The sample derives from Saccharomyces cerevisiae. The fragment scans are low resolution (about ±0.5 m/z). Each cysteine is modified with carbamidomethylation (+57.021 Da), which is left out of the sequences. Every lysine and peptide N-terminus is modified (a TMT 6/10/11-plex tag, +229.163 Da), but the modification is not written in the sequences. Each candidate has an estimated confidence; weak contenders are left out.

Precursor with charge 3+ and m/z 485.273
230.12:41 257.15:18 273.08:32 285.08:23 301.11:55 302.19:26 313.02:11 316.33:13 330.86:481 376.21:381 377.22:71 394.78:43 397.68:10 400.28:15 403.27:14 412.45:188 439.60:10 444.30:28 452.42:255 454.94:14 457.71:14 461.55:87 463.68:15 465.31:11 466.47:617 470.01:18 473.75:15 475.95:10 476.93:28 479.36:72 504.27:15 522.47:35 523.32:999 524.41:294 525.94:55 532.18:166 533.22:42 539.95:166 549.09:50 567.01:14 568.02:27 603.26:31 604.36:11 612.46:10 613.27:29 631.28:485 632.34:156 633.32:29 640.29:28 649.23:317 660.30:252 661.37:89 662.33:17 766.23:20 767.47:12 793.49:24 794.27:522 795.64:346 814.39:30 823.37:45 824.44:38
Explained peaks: y1 at 376.21, y2 at 523.32, y3 at 660.30, y3++ at 330.86, y4 at 823.37, y4++ at 412.45, y5++ at 461.55, b1 at 301.11, b3 at 532.18, b4 at 631.28, b5 at 794.27, b6++ at 466.47, b7++ at 539.95, b4-H2O at 613.27, a1 at 273.08, y1 M+1 at 377.22, y2 M+1 at 524.41, b3 M+1 at 533.22, b4 M+1 at 632.34, y3 M+1 at 661.37
Likeliest peptide: ACAVYHFK, probability 99%
Modifications: only the fixed ones | Molecular formula: C62[13C]8H106N14[15N]2O15S | Matched intensity: 74% | From protein: Uncharacterized protein YMR196W (YMR196W, Q04336) | Taxon: Saccharomyces cerevisiae | Order not shown by the fragments: C2-A3